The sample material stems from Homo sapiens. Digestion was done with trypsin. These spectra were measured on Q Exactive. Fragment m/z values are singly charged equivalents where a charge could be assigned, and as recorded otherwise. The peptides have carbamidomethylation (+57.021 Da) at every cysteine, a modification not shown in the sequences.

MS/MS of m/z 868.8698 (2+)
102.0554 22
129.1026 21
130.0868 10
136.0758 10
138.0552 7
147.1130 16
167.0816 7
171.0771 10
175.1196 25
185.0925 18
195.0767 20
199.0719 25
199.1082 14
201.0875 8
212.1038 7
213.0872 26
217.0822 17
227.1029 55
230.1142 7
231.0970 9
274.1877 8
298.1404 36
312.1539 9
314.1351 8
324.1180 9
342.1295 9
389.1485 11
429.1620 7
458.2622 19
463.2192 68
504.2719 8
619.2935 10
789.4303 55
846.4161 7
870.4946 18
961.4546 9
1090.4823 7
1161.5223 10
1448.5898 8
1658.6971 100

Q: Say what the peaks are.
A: 147.1130 = y1 +K, 504.2719 = y4 +DLE, 619.2935 = y5 +D, 846.4161 = y7 +NL, 961.4546 = y8 +D, 1090.4823 = y9 +E, 1161.5223 = y10 +A, 231.0970 = b2 +ET, 129.1026 = y1-H2O, 130.0868 = y1-NH3, 213.0872 = b2-H2O, 342.1295 = b3-H2O, 429.1620 = b4-H2O, 102.0554 = a1

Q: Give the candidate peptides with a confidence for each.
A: {"ETESEAEDNLDDLEK": "99%"}

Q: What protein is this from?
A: Serine/arginine repetitive matrix protein 1 (SRRM1, Q8IYB3), residues 871 to 885.

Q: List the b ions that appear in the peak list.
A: b2.

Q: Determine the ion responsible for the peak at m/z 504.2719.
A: m/z 504.2719 corresponds to y4, i.e. the last 4 residues (DLEK), charge 1+.

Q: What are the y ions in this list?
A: y1, y4, y5, y7, y8, y9 and y10.